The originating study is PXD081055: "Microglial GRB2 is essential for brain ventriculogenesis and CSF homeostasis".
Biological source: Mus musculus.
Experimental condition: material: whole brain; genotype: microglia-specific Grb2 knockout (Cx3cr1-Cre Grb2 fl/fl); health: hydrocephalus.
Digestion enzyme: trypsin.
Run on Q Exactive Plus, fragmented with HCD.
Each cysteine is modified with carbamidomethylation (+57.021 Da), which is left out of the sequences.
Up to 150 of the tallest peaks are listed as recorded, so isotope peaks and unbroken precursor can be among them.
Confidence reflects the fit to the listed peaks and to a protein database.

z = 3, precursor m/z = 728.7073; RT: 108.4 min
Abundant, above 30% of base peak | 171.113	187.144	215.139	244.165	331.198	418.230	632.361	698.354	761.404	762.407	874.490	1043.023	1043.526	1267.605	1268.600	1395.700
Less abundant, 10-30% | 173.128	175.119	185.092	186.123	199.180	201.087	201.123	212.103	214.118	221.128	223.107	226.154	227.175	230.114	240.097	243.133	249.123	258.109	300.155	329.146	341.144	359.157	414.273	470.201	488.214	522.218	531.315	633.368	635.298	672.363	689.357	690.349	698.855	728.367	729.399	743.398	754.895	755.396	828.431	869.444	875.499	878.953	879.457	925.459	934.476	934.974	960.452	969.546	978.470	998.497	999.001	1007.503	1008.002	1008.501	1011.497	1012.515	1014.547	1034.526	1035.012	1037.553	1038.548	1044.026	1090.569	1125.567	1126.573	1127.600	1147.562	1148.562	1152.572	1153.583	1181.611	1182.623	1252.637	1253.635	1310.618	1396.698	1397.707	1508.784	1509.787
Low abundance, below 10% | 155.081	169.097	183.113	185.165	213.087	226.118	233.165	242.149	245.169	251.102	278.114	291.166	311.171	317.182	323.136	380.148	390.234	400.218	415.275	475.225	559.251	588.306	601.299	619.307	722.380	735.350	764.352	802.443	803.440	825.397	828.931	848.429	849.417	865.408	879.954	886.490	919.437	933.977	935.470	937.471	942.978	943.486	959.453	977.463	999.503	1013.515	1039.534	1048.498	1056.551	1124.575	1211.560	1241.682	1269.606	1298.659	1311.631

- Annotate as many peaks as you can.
  171.113 = b2, 173.128 = LS-CO internal, 183.113 = LS-H2O internal, 185.092 = SP internal, 187.144 = TL-CO internal, 201.087 = AE internal, 201.123 = LS internal, 212.103 = QT-H2O internal, 215.139 = TL internal, 221.128 = TF-CO internal, 226.154 = y2-H2O, 230.114 = QT internal, 240.097 = EQ-H2O internal, 243.133 = LE internal, 244.165 = y2, 245.169 = y2 13C, 249.123 = TF internal, 258.109 = EQ internal, 300.155 = b3, 329.146 = AEQ internal, 331.198 = y3, 341.144 = EQT-H2O internal, 359.157 = EQT internal, 400.218 = y4-H2O, 418.230 = y4, 522.218 = KDDY internal, 531.315 = y5, 632.361 = y6, 633.368 = y6 13C, 698.354 = y12 2+, 698.855 = y12 2+ 13C, 743.398 = y7-H2O, 754.895 = y13 2+, 755.396 = y13 2+ 13C, 761.404 = y7, 762.407 = y7 13C, 828.431 = y14 2+, 828.931 = y14 2+ 13C, 874.490 = y8, 875.499 = y8 13C, 878.953 = y15 2+, 879.457 = y15 2+ 13C, 879.954 = y15 2+ 13C2, 934.476 = y16-NH3 2+, 934.974 = y16-NH3 2+ 13C, 935.470 = y16-NH3 2+ 13C2, 942.978 = y16 2+, 943.486 = y16 2+ 13C, 998.497 = y17-H2O 2+, 999.001 = y17-H2O 2+ 13C, 999.503 = y17-H2O 2+ 13C2, 1007.503 = y17 2+, 1008.002 = y17 2+ 13C, 1008.501 = y17 2+ 13C2, 1037.553 = y9, 1038.548 = y9 13C, 1043.023 = y18 2+, 1043.526 = y18 2+ 13C, 1044.026 = y18 2+ 13C2, 1147.562 = b10, 1148.562 = b10 13C, 1152.572 = y10, 1153.583 = y10 13C, 1267.605 = y11, 1268.600 = y11 13C, 1269.606 = y11 13C2, 1310.618 = b11, 1311.631 = b11 13C, 1395.700 = y12, 1396.698 = y12 13C, 1397.707 = y12 13C2, 1508.784 = y13, 1509.787 = y13 13C

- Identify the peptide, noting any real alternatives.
  VAEQTFIKDDYLETLSSPK [near certain]

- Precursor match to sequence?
  +0.1 ppm, based on a calculated m/z of 728.7072.

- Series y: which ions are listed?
  y2, y3, y4, y5, y6, y7, y8, y9, y10, y11, y12, y13, y14, y15, y16, y17 and y18.